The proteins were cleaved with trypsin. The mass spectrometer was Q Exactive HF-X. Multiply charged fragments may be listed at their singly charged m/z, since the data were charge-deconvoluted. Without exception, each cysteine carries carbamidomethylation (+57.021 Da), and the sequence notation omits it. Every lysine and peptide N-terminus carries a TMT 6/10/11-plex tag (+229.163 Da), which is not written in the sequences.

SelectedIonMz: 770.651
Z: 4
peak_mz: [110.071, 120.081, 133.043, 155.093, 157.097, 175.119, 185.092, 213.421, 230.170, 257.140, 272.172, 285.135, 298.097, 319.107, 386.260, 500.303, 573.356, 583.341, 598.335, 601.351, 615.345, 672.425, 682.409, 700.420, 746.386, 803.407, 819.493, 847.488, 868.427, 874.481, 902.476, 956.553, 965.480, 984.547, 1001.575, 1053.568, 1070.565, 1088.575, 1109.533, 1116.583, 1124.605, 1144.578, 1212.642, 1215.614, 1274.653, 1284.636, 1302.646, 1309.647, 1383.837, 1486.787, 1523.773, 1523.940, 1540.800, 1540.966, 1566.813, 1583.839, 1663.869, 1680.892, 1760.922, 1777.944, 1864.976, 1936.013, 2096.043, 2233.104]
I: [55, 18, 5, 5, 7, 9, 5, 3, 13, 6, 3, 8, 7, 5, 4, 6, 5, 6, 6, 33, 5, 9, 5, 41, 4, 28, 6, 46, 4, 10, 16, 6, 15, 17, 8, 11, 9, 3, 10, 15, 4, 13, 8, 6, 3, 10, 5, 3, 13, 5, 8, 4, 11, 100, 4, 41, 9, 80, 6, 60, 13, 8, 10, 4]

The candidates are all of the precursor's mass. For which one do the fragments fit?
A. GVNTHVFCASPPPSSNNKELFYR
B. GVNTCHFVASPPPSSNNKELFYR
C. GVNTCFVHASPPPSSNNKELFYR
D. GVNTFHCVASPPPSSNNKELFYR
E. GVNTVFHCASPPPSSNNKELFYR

Best fit: E
Matched b and y fragment ions: 16 for A, 14 for B, 14 for C, 14 for D and 19 for E.

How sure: firm
Peaks accounted for: 110.07 -> H immonium, 120.08 -> F immonium, 133.04 -> C(cam) immonium, 157.10 -> internal SP-CO, 175.12 -> y(1), 185.09 -> internal SP, 230.17 -> whole tag, 257.14 -> internal FH-CO, 285.14 -> internal FH, 298.10 -> internal HC, 319.11 -> internal CAS, 386.26 -> b(2), 500.30 -> b(3), 573.36 -> a(4), 583.34 -> b(4)-H2O, 598.34 -> y(4), 601.35 -> b(4), 672.43 -> a(5), 682.41 -> b(5)-H2O, 700.42 -> b(5), 819.49 -> a(6), 847.49 -> b(6), 956.55 -> a(7), 984.55 -> b(7), 1116.58 -> a(8), 1144.58 -> b(8), 1215.61 -> b(9), 1274.65 -> a(10), 1284.64 -> b(10)-H2O, 1302.65 -> b(10), 1486.79 -> y(10), 1566.81 -> y(11)-NH3, 1583.84 -> y(11), 1663.87 -> y(12)-NH3, 1680.89 -> y(12), 1760.92 -> y(13)-NH3, 1777.94 -> y(13), 1864.98 -> y(14), 1936.01 -> y(15), 2096.04 -> y(16), 2233.10 -> y(17)